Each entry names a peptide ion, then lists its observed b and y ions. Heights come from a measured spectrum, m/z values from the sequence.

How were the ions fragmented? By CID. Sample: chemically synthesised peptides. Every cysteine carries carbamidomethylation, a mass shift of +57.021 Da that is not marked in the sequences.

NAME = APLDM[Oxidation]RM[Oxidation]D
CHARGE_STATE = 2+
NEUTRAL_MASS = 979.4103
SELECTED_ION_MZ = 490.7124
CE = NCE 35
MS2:
169.097;60 [b2]|282.181;50 [b3]|350.676;10 [b6^2+]
397.208;160 [b4]|406.667;170 [y6^2+]|424.194;160 [b7^2+]
437.181;50 [y3]|455.194;1000 [y7^2+]|544.244;20 [b5]
584.217;210 [y4]|699.244;360 [y5]|700.345;120 [b6]
812.328;280 [y6]|909.380;10 [y7]

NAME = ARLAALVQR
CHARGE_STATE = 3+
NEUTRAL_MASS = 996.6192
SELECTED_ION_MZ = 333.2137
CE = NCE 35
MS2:
152.092;10 [y2^2+]|175.119;60 [y1]|201.627;390 [y3^2+]
206.637;10 [b4^2+]|228.146;140 [b2]|242.156;110 [b5^2+]
258.169;400 [y4^2+]|293.687;30 [y5^2+]|298.698;780 [b6^2+]
303.178;920 [y2]|341.230;20 [b3]|348.232;660 [b7^2+]
385.748;20 [y7^2+]|402.246;1000 [y3]|412.267;170 [b4]
483.304;530 [b5]|515.330;100 [y4]|586.367;10 [y5]
596.388;430 [b6]

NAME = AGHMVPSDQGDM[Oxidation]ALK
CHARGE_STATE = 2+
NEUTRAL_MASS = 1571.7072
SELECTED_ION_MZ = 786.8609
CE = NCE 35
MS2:
266.125;50 [b3]|397.165;130 [b4]|398.176;10 [b8^2+]
478.269;60 [y4]|496.234;520 [b5]|593.286;10 [b6]
650.318;10 [y6]|657.266;10 [b13^2+]|713.808;40 [b14^2+]
722.832;200 [y13^2+]|751.342;20 [y14^2+]|778.376;70 [y7]
795.345;20 [b8]|893.403;10 [y8]|923.404;10 [b9]
980.425;20 [b10]|1077.488;1000 [y10]|1095.452;30 [b11]
1176.557;150 [y11]|1307.597;60 [y12]|1426.609;20 [b14]